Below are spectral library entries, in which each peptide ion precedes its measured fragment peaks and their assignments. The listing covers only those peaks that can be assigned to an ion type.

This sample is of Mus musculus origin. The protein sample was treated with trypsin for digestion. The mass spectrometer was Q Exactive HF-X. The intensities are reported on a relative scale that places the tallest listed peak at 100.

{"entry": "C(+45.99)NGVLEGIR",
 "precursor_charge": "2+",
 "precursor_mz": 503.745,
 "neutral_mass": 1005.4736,
 "mz": [587.35, 743.44, 122.01, 321.07, 175.12, 474.27, 345.22, 264.05, 247.02],
 "intensity": [100, 36, 31, 30, 29, 28, 28, 22, 14],
 "ion": ["y5", "y7", "a1", "b3", "y1", "y4", "y3", "b2", "b2-NH3"]}
Confidence: confident, 99%

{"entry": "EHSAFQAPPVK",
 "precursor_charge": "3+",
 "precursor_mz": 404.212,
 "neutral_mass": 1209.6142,
 "mz": [120.08, 440.29, 147.11, 343.23, 101.07, 129.10, 407.17, 267.11, 425.18, 572.25, 110.07, 511.33, 336.13, 354.14, 294.18, 249.10],
 "intensity": [100, 81, 27, 27, 19, 18, 17, 16, 15, 11, 10, 9, 8, 7, 7, 7],
 "ion": ["imm. F", "y4", "y1", "y3", "imm. Q", "y1-H2O", "b4-H2O", "b2", "b4", "b5", "imm. H", "y5", "b3-H2O", "b3", "internal-PPV", "b2-H2O"]}
Confidence: confident, 99%

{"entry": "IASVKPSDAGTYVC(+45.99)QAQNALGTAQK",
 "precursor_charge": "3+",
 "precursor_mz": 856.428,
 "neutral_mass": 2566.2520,
 "mz": [136.08, 504.28, 1009.53, 1027.54, 930.50, 129.10, 1278.58, 278.06, 1001.54, 617.36, 254.15, 185.13, 147.11, 346.21, 802.44, 688.40, 200.10, 275.17, 1191.61, 1190.60, 157.13, 586.80, 272.16, 258.14, 1129.58, 349.10, 314.15, 130.09],
 "intensity": [100, 49, 36, 33, 28, 25, 20, 19, 19, 18, 17, 16, 14, 14, 14, 14, 13, 13, 13, 13, 12, 11, 10, 10, 9, 9, 9, 8],
 "ion": ["imm. Y", "y5", "b11-H2O", "b11", "y9", "y1-H2O", "y12", "internal-C(+45.99)Q", "y10", "y6", "b3-H2O", "b2", "y1", "y3", "y8", "y7", "internal-QA", "y2", "b12 isotope", "b12", "a2", "b12-H2O++", "b3", "y2-NH3", "y11", "internal-C(+45.99)QA", "internal-AQN", "y1-NH3"]}
Confidence: confident, 99%